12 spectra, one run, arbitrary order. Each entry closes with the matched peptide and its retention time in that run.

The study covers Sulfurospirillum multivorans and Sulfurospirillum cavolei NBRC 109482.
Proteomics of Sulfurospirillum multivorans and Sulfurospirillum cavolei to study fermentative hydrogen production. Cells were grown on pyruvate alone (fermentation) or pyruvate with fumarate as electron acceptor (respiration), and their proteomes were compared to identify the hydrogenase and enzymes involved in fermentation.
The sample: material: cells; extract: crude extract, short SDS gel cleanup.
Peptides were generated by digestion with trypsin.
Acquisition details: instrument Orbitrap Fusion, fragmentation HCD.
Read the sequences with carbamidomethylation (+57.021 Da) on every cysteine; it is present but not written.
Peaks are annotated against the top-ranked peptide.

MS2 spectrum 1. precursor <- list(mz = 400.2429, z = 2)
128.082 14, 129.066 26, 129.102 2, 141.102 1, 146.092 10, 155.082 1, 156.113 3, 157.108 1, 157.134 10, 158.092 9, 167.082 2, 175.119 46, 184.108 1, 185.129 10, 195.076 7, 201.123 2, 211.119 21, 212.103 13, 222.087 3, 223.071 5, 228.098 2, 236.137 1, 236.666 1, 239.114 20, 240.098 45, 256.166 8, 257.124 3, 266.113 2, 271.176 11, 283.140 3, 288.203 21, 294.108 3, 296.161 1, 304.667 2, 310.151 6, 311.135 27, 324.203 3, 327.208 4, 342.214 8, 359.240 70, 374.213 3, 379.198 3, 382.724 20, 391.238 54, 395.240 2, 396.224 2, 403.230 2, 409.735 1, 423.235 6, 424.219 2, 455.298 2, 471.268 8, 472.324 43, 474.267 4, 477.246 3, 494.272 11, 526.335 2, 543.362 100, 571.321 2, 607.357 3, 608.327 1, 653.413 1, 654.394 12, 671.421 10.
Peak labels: 175.119 -> y1 +R; 288.203 -> y2 +L; 359.240 -> y3 +A; 472.324 -> y4 +L; 236.666 -> y4++; 543.362 -> y5 +A; 671.421 -> y6 +Q; 257.124 -> b2 +QQ; 157.108 -> y1-H2O; 158.092 -> y1-NH3; 271.176 -> y2-NH3; 342.214 -> y3-NH3; 455.298 -> y4-NH3; 526.335 -> y5-NH3; 654.394 -> y6-NH3; 239.114 -> b2-H2O; 240.098 -> b2-NH3; 310.151 -> b3-H2O; 311.135 -> b3-NH3; 423.235 -> b4-H2O; 424.219 -> b4-NH3; 494.272 -> b5-H2O; 607.357 -> b6-H2O; 391.238 -> prec-H2O++; 157.134 -> internal AL-CO; 185.129 -> internal AL; 256.166 -> internal ALA
Sequences that fit: {"QQALALR": "confident"}
RT: 24.1 min

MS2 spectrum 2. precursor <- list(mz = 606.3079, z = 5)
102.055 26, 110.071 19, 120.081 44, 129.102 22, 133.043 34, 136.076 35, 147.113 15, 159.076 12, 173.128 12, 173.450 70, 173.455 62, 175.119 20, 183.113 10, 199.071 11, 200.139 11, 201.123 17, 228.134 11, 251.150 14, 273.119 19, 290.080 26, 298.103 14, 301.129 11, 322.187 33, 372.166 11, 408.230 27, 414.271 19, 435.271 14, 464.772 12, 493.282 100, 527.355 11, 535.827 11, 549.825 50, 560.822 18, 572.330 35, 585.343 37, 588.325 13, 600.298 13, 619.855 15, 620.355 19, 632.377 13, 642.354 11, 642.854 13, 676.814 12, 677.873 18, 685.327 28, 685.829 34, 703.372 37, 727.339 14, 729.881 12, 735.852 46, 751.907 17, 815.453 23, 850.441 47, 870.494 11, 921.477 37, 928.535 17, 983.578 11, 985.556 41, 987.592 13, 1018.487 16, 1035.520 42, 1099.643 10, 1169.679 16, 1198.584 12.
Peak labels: 175.119 -> y1 +R; 322.187 -> y2 +F; 435.271 -> y3 +I; 572.330 -> y4 +H; 703.372 -> y5 +M; 850.441 -> y6 +F; 921.477 -> y7 +A; 1035.520 -> y8 +N; 1198.584 -> y9 +Y; 685.327 -> y11++ +GN; 735.852 -> y12++ +T; 251.150 -> b2 +LH; 588.325 -> b5 +SHL; 815.453 -> b7 +LN; 408.230 -> b7++; 928.535 -> b8 +I; 464.772 -> b8++; 985.556 -> b9 +G; 493.282 -> b9++; 549.825 -> b10++ +L; 1169.679 -> b11 +A; 585.343 -> b11++; 729.881 -> b13++ +CE; 1018.487 -> y8-NH3; 676.814 -> y11-NH3++; 727.339 -> y12-NH3++; 159.076 -> internal TG; 173.128 -> internal VT-CO; 183.113 -> internal VT-H2O; 200.139 -> internal LN-CO; 201.123 -> internal VT; 228.134 -> internal LN; 273.119 -> internal TGN; 290.080 -> internal CE; 102.055 -> imm E; 110.071 -> imm H; 120.081 -> imm F; 133.043 -> imm C(cam); 136.076 -> imm Y; 685.829 -> y11++ iso1
Sequences that fit: {"LHSHLLNIGLACEVTGNYNAFMHIFR": "confident"}
RT: 102.3 min

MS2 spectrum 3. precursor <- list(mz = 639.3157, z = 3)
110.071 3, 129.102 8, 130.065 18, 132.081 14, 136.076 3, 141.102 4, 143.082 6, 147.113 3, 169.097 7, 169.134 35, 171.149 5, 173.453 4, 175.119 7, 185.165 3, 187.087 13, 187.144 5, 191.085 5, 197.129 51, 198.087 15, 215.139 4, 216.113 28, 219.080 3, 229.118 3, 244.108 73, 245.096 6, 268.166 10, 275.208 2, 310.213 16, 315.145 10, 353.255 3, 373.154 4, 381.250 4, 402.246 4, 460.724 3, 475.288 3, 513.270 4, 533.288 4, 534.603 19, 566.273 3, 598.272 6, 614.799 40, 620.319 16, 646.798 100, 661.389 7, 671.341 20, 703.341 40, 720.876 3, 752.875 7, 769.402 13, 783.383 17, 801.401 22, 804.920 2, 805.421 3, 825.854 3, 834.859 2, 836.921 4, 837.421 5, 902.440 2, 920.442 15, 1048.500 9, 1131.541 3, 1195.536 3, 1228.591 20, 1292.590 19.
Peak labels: 175.119 -> y1 +R; 402.246 -> y4 +GGI; 533.288 -> y5 +M; 620.319 -> y6 +S; 783.383 -> y7 +Y; 920.442 -> y8 +H; 460.724 -> y8++; 1048.500 -> y9 +Q; 1195.536 -> y10 +M[Oxidation]; 598.272 -> y10++; 1292.590 -> y11 +P; 646.798 -> y11++; 703.341 -> y12++ +L; 752.875 -> y13++ +V; 801.401 -> y14++ +P; 534.603 -> y14+++; 836.921 -> y15++ +A; 244.108 -> b2 +GW; 315.145 -> b3 +A; 902.440 -> y8-H2O; 1131.541 -> y10-CH4SO; 566.273 -> y10-CH4SO++; 1228.591 -> y11-CH4SO; 614.799 -> y11-CH4SO++; 671.341 -> y12-CH4SO++; 720.876 -> y13-CH4SO++; 769.402 -> y14-CH4SO++; 804.920 -> y15-CH4SO++; 216.113 -> a2; 141.102 -> internal AP-CO; 169.097 -> internal AP; 169.134 -> internal PV-CO; 191.085 -> internal SM-CO; 197.129 -> internal PV; 219.080 -> internal SM; 245.096 -> internal PM[Oxidation]; 268.166 -> internal APV; 310.213 -> internal PVL; 373.154 -> internal PM[Oxidation]Q; 381.250 -> internal APVL; 110.071 -> imm H; 136.076 -> imm Y; 805.421 -> y15-CH4SO++ iso1; 837.421 -> y15++ iso1
Sequences that fit: {"GWAPVLPM[Oxidation]QHYSMGGIR": "confident"}
RT: 57.0 min

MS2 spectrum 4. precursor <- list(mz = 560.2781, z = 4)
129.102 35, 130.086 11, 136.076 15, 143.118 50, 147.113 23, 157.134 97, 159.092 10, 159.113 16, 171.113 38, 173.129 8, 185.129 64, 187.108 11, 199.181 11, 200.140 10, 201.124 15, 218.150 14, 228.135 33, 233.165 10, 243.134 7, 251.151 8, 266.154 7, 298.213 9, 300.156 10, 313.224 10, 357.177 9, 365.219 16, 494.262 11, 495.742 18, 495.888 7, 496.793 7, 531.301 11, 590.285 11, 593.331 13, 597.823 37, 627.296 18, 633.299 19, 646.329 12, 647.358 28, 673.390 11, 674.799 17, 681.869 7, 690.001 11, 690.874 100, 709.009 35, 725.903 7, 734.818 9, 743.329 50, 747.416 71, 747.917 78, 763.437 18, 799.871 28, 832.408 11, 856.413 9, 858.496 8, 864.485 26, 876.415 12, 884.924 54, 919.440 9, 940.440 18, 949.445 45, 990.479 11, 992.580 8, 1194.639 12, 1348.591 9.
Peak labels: 147.113 -> y1 +K; 531.301 -> y4 +RNN; 266.154 -> y4++; 646.329 -> y5 +D; 832.408 -> y6 +W; 919.440 -> y7 +S; 990.479 -> y8 +A; 495.742 -> y8++; 1348.591 -> y11 +NED; 674.799 -> y11++; 743.329 -> y12++ +H; 495.888 -> y12+++; 799.871 -> y13++ +L; 856.413 -> y14++ +L; 884.924 -> y15++ +G; 590.285 -> y15+++; 949.445 -> y16++ +E; 633.299 -> y16+++; 690.001 -> y18+++ +GI; 709.009 -> y19+++ +G; 171.113 -> b2 +IG; 228.135 -> b3 +G; 129.102 -> y1-H2O; 130.086 -> y1-NH3; 734.818 -> y12-NH3++; 876.415 -> y15-NH3++; 940.440 -> y16-H2O++; 143.118 -> a2; 200.140 -> a3; 243.134 -> internal IE; 251.151 -> internal LH; 300.156 -> internal GIE; 357.177 -> internal GGIE; 159.092 -> imm W
Sequences that fit: {"IGGIEGLLHNEDASWDRNNK": "confident"}
RT: 54.9 min

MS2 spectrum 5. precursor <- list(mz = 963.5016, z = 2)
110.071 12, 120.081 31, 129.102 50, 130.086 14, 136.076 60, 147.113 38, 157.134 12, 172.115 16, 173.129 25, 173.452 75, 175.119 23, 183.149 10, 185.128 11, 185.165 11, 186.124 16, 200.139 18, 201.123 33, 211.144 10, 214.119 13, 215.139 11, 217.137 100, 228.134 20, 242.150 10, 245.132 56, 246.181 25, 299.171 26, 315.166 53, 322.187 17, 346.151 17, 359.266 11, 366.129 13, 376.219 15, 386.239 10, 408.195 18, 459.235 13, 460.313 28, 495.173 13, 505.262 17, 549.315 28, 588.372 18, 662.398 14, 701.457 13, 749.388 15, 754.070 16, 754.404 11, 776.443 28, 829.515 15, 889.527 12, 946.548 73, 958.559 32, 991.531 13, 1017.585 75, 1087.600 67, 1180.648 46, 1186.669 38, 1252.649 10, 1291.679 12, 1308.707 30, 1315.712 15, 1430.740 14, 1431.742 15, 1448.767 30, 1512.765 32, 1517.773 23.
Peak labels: 175.119 -> y1 +R; 322.187 -> y2 +F; 549.315 -> y4 +NL; 662.398 -> y5 +I; 776.443 -> y6 +N; 889.527 -> y7 +L; 946.548 -> y8 +G; 1017.585 -> y9 +A; 1180.648 -> y10 +Y; 1308.707 -> y11 +Q; 1512.765 -> y13 +GM[Oxidation]; 201.123 -> b2 +SL; 315.166 -> b3 +N; 1291.679 -> y11-NH3; 1448.767 -> y13-CH4SO; 173.129 -> a2; 242.150 -> internal AGL; 120.081 -> imm F; 136.076 -> imm Y
Sequences that fit: {"SLNVGM[Oxidation]QYAGLNINLFR": "confident"}
Likely also present: LANMNENFLQMIETQK [z=2] - 147.113 -> y1; 185.128 -> b2; 299.171 -> b3; 376.219 -> y3; 505.262 -> y4; 749.388 -> y6
RT: 73.0 min

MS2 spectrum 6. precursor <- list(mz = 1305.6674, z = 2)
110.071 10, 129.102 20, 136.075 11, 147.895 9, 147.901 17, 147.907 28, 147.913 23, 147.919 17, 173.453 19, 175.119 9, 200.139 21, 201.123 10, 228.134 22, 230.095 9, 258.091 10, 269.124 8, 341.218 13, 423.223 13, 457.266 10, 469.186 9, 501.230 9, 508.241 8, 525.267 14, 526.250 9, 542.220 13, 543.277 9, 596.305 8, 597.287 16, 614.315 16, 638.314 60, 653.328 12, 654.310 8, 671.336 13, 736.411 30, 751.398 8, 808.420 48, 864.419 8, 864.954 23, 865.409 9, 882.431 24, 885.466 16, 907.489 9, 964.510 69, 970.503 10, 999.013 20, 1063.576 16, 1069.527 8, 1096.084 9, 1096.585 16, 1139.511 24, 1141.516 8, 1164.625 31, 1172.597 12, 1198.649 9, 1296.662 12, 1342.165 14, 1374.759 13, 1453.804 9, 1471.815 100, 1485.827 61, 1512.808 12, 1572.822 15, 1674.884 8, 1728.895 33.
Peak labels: 423.223 -> y3 +FEK; 638.314 -> y6 +GGT; 751.398 -> y7 +I; 808.420 -> y8 +G; 907.489 -> y9 +V; 964.510 -> y10 +G; 1063.576 -> y11 +V; 1164.625 -> y12 +T; 1374.759 -> y14 +PL; 1471.815 -> y15 +P; 736.411 -> y15++; 1728.895 -> y17 +PC; 864.954 -> y17++; 970.503 -> y19++ +PN; 999.013 -> y20++ +G; 228.134 -> b2 +QV; 341.218 -> b3 +I; 543.277 -> b5 +SD; 614.315 -> b6 +A; 671.336 -> b7 +G; 882.431 -> b9 +PN; 1139.511 -> b11 +PC; 129.102 -> y1-H2O; 1453.804 -> y15-H2O; 525.267 -> b5-H2O; 526.250 -> b5-NH3; 596.305 -> b6-H2O; 597.287 -> b6-NH3; 653.328 -> b7-H2O; 654.310 -> b7-NH3; 864.419 -> b9-H2O; 865.409 -> b9-NH3; 200.139 -> a2; 1296.662 -> prec-H2O++; 201.123 -> internal IS; 230.095 -> internal PC-CO; 258.091 -> internal PC; 269.124 -> internal GPN; 469.186 -> internal PNPC
Sequences that fit: {"QVISDAGPNPCPPLTVGVGIGGTFEK": "confident"}
RT: 68.8 min

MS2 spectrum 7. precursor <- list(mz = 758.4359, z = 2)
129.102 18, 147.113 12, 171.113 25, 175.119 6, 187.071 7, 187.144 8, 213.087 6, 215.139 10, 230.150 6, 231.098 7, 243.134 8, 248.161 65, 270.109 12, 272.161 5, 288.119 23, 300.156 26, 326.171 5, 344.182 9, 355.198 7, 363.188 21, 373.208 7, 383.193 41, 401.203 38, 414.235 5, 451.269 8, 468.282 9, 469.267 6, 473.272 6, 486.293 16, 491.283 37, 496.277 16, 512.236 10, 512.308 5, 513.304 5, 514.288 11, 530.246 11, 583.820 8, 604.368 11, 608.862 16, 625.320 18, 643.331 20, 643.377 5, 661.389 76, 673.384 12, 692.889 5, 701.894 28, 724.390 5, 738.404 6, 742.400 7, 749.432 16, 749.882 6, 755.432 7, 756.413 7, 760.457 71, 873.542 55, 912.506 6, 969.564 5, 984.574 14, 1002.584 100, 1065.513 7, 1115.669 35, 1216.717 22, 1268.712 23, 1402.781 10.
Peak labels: 147.113 -> y1 +K; 248.161 -> y2 +T; 363.188 -> y3 +D; 491.283 -> y4 +K; 604.368 -> y5 +I; 661.389 -> y6 +G; 760.457 -> y7 +V; 873.542 -> y8 +I; 1002.584 -> y9 +E; 1115.669 -> y10 +I; 1216.717 -> y11 +T; 608.862 -> y11++; 673.384 -> y12++ +E; 1402.781 -> y13 +G; 701.894 -> y13++; 171.113 -> b2 +IG; 300.156 -> b3 +E; 401.203 -> b4 +T; 514.288 -> b5 +I; 643.331 -> b6 +E; 756.413 -> b7 +I; 912.506 -> b9 +VG; 1268.712 -> b12 +IKD; 129.102 -> y1-H2O; 230.150 -> y2-H2O; 473.272 -> y4-H2O; 643.377 -> y6-H2O; 984.574 -> y9-H2O; 692.889 -> y13-H2O++; 383.193 -> b4-H2O; 496.277 -> b5-H2O; 625.320 -> b6-H2O; 738.404 -> b7-H2O; 272.161 -> a3; 373.208 -> a4; 486.293 -> a5; 749.432 -> prec-H2O++; 187.071 -> internal GE; 187.144 -> internal TI-CO; 213.087 -> internal ET-H2O; 215.139 -> internal TI; 231.098 -> internal ET; 243.134 -> internal IE; 270.109 -> internal GET-H2O; 288.119 -> internal GET; 326.171 -> internal ETI-H2O; 344.182 -> internal ETI; 414.235 -> internal GIKD
Sequences that fit: {"IGETIEIVGIKDTK": "confident"}
RT: 45.7 min

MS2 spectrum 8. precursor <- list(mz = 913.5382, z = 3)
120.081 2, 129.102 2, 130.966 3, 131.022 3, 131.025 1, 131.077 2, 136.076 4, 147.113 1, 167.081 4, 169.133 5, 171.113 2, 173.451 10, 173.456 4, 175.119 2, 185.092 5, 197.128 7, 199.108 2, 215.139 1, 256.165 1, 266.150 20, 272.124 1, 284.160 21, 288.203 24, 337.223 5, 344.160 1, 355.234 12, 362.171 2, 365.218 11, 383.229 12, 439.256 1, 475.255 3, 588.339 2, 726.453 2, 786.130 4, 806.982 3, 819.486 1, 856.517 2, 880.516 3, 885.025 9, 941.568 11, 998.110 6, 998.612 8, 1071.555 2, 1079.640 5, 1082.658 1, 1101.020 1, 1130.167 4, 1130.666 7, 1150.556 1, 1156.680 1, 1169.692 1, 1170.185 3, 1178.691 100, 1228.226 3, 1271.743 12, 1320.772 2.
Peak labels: 175.119 -> y1 +R; 288.203 -> y2 +L; 726.453 -> y6; 1082.658 -> y10; 806.982 -> y14++; 856.517 -> y15++ +V; 885.025 -> y16++ +G; 941.568 -> y17++ +L; 998.110 -> y18++ +I; 1079.640 -> y19++ +Y; 1130.167 -> y20++ +T; 1178.691 -> y21++ +P; 1228.226 -> y22++ +V; 1271.743 -> y23++ +S; 880.516 -> y24+++ +P; 197.128 -> b2 +VP; 284.160 -> b3 +S; 383.229 -> b4 +V; 1169.692 -> y21-H2O++; 1170.185 -> y21-NH3++; 266.150 -> b3-H2O; 365.218 -> b4-H2O; 169.133 -> a2; 256.165 -> a3; 355.234 -> a4; 167.081 -> internal PS-H2O; 171.113 -> internal LG; 185.092 -> internal PS; 199.108 -> internal PT; 344.160 -> internal PTY-H2O; 362.171 -> internal PTY; 439.256 -> internal PLID; 475.255 -> internal PTYI; 588.339 -> internal PTYIL; 120.081 -> imm F; 136.076 -> imm Y; 998.612 -> y18++ iso1; 1130.666 -> y20++ iso1
Sequences that fit: {"VPSVPTYILGVFNLRGSVIPLIDLR": "confident"}
RT: 100.8 min

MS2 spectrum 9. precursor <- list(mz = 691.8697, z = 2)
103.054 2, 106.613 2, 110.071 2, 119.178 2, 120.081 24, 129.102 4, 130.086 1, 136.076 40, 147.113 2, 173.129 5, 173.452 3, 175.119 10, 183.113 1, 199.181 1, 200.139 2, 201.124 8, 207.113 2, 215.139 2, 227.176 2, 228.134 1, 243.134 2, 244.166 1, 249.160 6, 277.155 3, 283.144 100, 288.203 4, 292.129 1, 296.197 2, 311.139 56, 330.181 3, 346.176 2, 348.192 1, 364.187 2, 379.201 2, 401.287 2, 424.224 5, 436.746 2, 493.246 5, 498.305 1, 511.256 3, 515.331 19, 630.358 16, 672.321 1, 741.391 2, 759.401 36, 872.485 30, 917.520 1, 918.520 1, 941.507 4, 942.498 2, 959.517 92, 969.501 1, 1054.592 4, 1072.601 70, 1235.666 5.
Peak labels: 175.119 -> y1 +R; 288.203 -> y2 +L; 401.287 -> y3 +L; 515.331 -> y4 +N; 630.358 -> y5 +D; 759.401 -> y6 +E; 872.485 -> y7 +L; 436.746 -> y7++; 959.517 -> y8 +S; 1072.601 -> y9 +L; 1235.666 -> y10 +Y; 311.139 -> b2 +FY; 424.224 -> b3 +L; 511.256 -> b4 +S; 498.305 -> y4-NH3; 741.391 -> y6-H2O; 941.507 -> y8-H2O; 942.498 -> y8-NH3; 1054.592 -> y9-H2O; 493.246 -> b4-H2O; 283.144 -> a2; 173.129 -> internal LS-CO; 183.113 -> internal LS-H2O; 199.181 -> internal LL-CO; 200.139 -> internal NL-CO; 201.124 -> internal LS; 215.139 -> internal LE-CO; 227.176 -> internal LL; 228.134 -> internal NL; 243.134 -> internal LE; 249.160 -> internal YL-CO; 277.155 -> internal YL; 346.176 -> internal YLS-H2O; 364.187 -> internal YLS; 120.081 -> imm F; 136.076 -> imm Y
Sequences that fit: {"FYLSLEDNLLR": "confident"}
RT: 72.6 min

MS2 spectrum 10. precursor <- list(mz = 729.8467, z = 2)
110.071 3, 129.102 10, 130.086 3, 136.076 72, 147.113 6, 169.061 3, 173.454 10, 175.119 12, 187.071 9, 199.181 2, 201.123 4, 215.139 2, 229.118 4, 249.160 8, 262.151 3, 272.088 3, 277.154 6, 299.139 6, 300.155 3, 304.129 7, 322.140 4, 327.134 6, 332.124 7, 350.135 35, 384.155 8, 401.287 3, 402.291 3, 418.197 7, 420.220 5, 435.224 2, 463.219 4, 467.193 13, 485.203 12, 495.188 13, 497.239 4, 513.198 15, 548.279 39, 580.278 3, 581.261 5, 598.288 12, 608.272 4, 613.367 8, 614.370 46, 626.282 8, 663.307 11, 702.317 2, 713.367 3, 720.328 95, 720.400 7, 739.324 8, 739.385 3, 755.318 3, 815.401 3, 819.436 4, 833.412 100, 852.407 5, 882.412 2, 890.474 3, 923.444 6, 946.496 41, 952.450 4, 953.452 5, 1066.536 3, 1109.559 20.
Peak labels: 175.119 -> y1 +R; 262.151 -> y2 +S; 420.220 -> y4 +GT; 548.279 -> y6 +GA; 663.307 -> y7 +D; 720.328 -> y8 +G; 833.412 -> y9 +I; 946.496 -> y10 +I; 1109.559 -> y11 +Y; 187.071 -> b2 +EG; 350.135 -> b3 +Y; 513.198 -> b4 +Y; 626.282 -> b5 +I; 702.317 -> y8-H2O; 815.401 -> y9-H2O; 169.061 -> b2-H2O; 332.124 -> b3-H2O; 495.188 -> b4-H2O; 608.272 -> b5-H2O; 322.140 -> a3; 485.203 -> a4; 598.288 -> a5; 249.160 -> internal YI-CO; 277.154 -> internal YI; 299.139 -> internal YY-CO; 327.134 -> internal YY; 384.155 -> internal GYY; 497.239 -> internal GYYI; 136.076 -> imm Y
Sequences that fit: {"EGYYIIGDGAGTSR": "confident"}
RT: 46.1 min

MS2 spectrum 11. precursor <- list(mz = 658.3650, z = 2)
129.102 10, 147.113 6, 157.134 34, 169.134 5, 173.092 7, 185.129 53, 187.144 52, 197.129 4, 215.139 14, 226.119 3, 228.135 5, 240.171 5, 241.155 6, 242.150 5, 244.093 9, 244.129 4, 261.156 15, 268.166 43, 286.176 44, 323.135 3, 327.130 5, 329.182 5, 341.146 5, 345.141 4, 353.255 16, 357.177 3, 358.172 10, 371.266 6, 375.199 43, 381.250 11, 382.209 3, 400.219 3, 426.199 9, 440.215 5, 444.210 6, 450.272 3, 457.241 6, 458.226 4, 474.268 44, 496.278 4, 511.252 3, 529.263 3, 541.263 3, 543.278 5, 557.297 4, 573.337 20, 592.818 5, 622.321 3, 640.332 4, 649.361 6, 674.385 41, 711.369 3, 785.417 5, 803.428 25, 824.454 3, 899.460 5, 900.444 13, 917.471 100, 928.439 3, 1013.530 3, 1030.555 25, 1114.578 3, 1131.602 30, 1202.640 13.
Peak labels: 147.113 -> y1 +K; 261.156 -> y2 +N; 375.199 -> y3 +N; 474.268 -> y4 +V; 573.337 -> y5 +V; 674.385 -> y6 +T; 803.428 -> y7 +E; 917.471 -> y8 +N; 1030.555 -> y9 +I; 1131.602 -> y10 +T; 1202.640 -> y11 +A; 185.129 -> b2 +IA; 286.176 -> b3 +T; 129.102 -> y1-H2O; 244.129 -> y2-NH3; 358.172 -> y3-NH3; 457.241 -> y4-NH3; 329.182 -> y6-NH3++; 785.417 -> y7-H2O; 899.460 -> y8-H2O; 900.444 -> y8-NH3; 1013.530 -> y9-NH3; 1114.578 -> y10-NH3; 557.297 -> y10-H2O++; 592.818 -> y11-H2O++; 268.166 -> b3-H2O; 381.250 -> b4-H2O; 496.278 -> b5-NH3; 824.454 -> b8-H2O; 157.134 -> a2; 649.361 -> prec-H2O++; 173.092 -> internal AT; 187.144 -> internal TI-CO; 197.129 -> internal TI-H2O; 215.139 -> internal TI; 228.135 -> internal IN; 244.093 -> internal NE; 327.130 -> internal NET-H2O; 345.141 -> internal NET; 357.177 -> internal INE; 400.219 -> internal ATIN; 444.210 -> internal NETV; 458.226 -> internal TINE
Sequences that fit: {"IATINETVVNNK": "confident"}
RT: 33.0 min

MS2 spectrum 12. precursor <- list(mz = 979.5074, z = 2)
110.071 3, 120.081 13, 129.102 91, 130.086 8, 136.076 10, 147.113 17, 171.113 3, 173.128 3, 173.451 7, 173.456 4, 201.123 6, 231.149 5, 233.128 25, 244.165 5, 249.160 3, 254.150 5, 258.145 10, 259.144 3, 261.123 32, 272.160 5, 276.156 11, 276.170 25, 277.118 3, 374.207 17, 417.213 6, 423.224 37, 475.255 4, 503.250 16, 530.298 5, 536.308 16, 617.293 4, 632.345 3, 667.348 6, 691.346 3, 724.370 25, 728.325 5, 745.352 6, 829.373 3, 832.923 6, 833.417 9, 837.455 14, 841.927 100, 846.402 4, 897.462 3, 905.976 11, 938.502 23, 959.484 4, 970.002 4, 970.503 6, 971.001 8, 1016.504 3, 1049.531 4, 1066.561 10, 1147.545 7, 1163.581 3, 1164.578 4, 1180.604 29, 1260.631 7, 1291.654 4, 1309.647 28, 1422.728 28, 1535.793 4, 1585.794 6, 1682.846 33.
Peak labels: 147.113 -> y1 +K; 276.156 -> y2 +E; 423.224 -> y3 +F; 536.308 -> y4 +I; 667.348 -> y5 +M; 724.370 -> y6 +G; 837.455 -> y7 +L; 938.502 -> y8 +T; 1066.561 -> y9 +Q; 1180.604 -> y10 +N; 1309.647 -> y11 +E; 1585.794 -> y13 +YL; 905.976 -> y15++ +KP; 276.170 -> b2 +FK; 1535.793 -> b13; 841.927 -> b14++ +F; 129.102 -> y1-H2O; 130.086 -> y1-NH3; 258.145 -> y2-H2O; 1049.531 -> y9-NH3; 1163.581 -> y10-NH3; 259.144 -> b2-NH3; 632.345 -> b5-NH3; 832.923 -> b14-H2O++; 833.417 -> b14-NH3++; 970.503 -> prec-H2O++; 971.001 -> prec-NH3++; 171.113 -> internal LG; 233.128 -> internal PY-CO; 254.150 -> internal TLG-H2O; 261.123 -> internal PY; 272.160 -> internal TLG; 277.118 -> internal FE; 374.207 -> internal PYL; 503.250 -> internal PYLE; 617.293 -> internal PYLEN; 745.352 -> internal PYLENQ; 120.081 -> imm F; 136.076 -> imm Y; 1164.578 -> y10-NH3 iso1
Sequences that fit: {"FKPYLENQTLGMIFEK": "confident"}
RT: 68.8 min